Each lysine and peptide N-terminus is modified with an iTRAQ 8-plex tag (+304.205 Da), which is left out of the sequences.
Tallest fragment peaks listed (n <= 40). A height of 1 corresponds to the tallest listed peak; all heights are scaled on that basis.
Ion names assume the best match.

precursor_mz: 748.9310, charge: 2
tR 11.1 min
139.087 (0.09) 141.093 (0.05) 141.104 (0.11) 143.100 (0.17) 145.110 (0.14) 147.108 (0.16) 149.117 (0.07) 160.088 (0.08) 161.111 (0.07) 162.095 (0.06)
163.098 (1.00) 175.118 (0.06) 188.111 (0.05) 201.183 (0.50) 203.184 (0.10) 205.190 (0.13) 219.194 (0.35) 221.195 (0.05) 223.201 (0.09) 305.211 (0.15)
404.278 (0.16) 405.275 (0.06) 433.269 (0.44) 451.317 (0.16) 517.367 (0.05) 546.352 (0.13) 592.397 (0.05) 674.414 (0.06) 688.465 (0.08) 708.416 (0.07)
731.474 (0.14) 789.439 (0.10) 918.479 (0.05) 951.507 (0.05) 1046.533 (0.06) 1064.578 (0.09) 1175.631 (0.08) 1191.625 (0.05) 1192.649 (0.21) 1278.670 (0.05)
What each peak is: 451.317 [y1] | 708.416 [y3] | 951.507 [y5] | 1064.578 [y6] | 433.269 [b1] | 546.352 [b2] | 674.414 [b3] | 789.439 [b4] | 918.479 [b5] | 1046.533 [b6] | 405.275 [a1] | 305.211 [cleaved tag]
Interpretation: QIQDEQK
Confidence: 99%
Modifications: only the fixed ones; Calculated monoisotopic mass: 1495.8456 Da; Error: +1.2 ppm; Share of listed intensity explained: 25%; Bond coverage: 6 of 6; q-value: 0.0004; From protein: Microtubule-associated protein 1Ab (A0A3Q1EYE7); Protein positions: 1361-1367; Protein's organism: Acanthochromis polyacanthus

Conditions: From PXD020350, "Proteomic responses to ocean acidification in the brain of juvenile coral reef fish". The origin of the sample is Acanthochromis polyacanthus. Sample details: material: whole brain; time: juvenile, 5 weeks old; extract: protein, tryptic peptides, SCX fractionated; mixed channels: control and elevated CO2 (short-term, long-term, inter-generational) for sensitive and tolerant parental phenotypes. Proteins were digested with trypsin. Note that the instrument was Q Exactive HF.